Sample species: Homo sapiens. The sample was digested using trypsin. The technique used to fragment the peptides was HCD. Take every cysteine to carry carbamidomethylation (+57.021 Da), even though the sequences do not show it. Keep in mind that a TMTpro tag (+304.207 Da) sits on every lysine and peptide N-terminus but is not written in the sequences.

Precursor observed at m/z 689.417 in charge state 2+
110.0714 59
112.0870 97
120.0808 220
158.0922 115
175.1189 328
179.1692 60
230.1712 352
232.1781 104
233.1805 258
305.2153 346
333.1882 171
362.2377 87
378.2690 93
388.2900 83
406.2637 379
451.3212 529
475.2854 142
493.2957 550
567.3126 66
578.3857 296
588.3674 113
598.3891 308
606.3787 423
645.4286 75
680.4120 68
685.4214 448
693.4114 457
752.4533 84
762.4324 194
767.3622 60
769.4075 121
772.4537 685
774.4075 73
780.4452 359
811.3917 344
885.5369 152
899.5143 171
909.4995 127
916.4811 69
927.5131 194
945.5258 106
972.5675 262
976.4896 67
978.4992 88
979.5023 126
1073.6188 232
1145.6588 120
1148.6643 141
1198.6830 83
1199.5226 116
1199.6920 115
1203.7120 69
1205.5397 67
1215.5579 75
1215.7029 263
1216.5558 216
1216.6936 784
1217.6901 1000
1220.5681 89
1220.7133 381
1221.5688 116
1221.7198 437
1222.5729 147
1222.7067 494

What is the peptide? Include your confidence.
TSISSFK
Conf.: probable, 90%
Close rivals: TSLSSFK - unlikely, 5%

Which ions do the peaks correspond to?
imm(F) 120.0808 | intact tag 305.2153 | a1+ 378.2690 | b1+ 406.2637 | y1+ 451.3212 | b2-H2O+ 475.2854 | b2+ 493.2957 | a3+ 578.3857 | b3-H2O+ 588.3674 | y2+ 598.3891 | b3+ 606.3787 | precursor-H2O++ 680.4120 | y3+ 685.4214 | b4+ 693.4114 | a5+ 752.4533 | b5-H2O+ 762.4324 | y4+ 772.4537 | b5+ 780.4452 | y5+ 885.5369 | a6+ 899.5143 | b6-H2O+ 909.4995 | b6+ 927.5131 | y6+ 972.5675

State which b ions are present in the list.
b1, b2, b3, b4, b5 and b6.

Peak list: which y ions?
y1, y2, y3, y4, y5 and y6.

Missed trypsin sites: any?
No missed cleavages.

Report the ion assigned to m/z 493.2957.
That's b2+ at m/z 493.2957, in other words the first 2 residues (TS), charge 1+.